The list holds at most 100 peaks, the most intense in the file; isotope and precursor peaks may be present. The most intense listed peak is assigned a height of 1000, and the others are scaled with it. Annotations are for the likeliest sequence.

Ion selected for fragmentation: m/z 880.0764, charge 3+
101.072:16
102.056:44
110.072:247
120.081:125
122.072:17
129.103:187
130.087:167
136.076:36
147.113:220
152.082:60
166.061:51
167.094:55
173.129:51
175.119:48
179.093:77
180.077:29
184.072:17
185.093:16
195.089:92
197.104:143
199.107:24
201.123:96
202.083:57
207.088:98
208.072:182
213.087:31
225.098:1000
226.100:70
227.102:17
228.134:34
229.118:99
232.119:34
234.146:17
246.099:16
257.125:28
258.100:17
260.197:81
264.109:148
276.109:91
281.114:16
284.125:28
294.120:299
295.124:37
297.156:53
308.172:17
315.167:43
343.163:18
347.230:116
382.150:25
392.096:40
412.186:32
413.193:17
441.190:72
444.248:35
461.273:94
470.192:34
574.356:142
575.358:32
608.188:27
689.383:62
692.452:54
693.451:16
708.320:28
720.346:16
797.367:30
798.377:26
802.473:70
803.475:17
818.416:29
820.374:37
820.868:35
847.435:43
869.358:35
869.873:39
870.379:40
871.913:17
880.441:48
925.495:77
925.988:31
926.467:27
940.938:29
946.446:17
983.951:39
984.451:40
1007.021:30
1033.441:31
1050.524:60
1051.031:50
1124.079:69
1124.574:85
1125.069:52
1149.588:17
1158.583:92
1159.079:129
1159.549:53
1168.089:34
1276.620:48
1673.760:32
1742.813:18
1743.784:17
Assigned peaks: 147.113 [y1 +K], 260.197 [y2 +I], 347.230 [y3 +S], 461.273 [y4 +N], 574.356 [y5 +I], 689.383 [y6 +D], 802.473 [y7 +L], 925.495 [y16++], 1007.021 [y17++ +Y], 1050.524 [y18++ +S], 1124.079 [y19++ +F], 225.098 [b2 +SH], 392.096 [b3 +S(+79.97)], 869.358 [b14++], 129.103 [y1-H2O], 130.087 [y1-NH3], 444.248 [y4-NH3], 1158.583 [y20-H3PO4++], 207.088 [b2-H2O], 294.120 [b3-H3PO4], 441.190 [b4-H3PO4], 608.188 [b5-H2O], 820.374 [b14-H3PO4++], 983.951 [b17-H3PO4++], 197.104 [a2], 847.435 [precursor-H3PO4+++], 173.129 [SI-CO internal], 184.072 [NS-H2O internal], 199.107 [PE-CO internal], 201.123 [SI internal], 202.083 [NS internal], 227.102 [PE internal], 228.134 [IN internal], 229.118 [EV internal], 297.156 [INS-H2O internal], 315.167 [INS internal], 343.163 [NEV internal], 470.192 [EPEN internal], 102.056 [Imm-E], 110.072 [Imm-H], 120.081 [Imm-F], 136.076 [Imm-Y], 226.100 [b2 13C], 295.124 [b3-H3PO4 13C], 575.358 [y5 13C], 803.475 [y7 13C], 984.451 [b17-H3PO4++ 13C], 1051.031 [y18++ 13C], 1124.574 [y19++ 13C], 1125.069 [y19++ 13C2], 1159.079 [y20-H3PO4++ 13C]
Peptide matches:
- SHS(+79.97)FSYPRPEPENEVLDINSIK | 0.99
Modifications: phosphorylation on S3 | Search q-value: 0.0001 | Neutral mass: 2637.207 Da | Residues the ladder does not order: S1-H2, P7-E14

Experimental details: The analysed material came from Neurospora crassa. Experimental condition: strain: FGSC 2489; genotype: wild type; medium: Vogel's salts, pre-grown on 2% sucrose; treatment: D-glucose; dose: 2 mM; time: 2 minute; extract: IMAC phosphopeptide enrichment. Protein digestion was performed with trypsin. The instrument in this experiment was Q Exactive.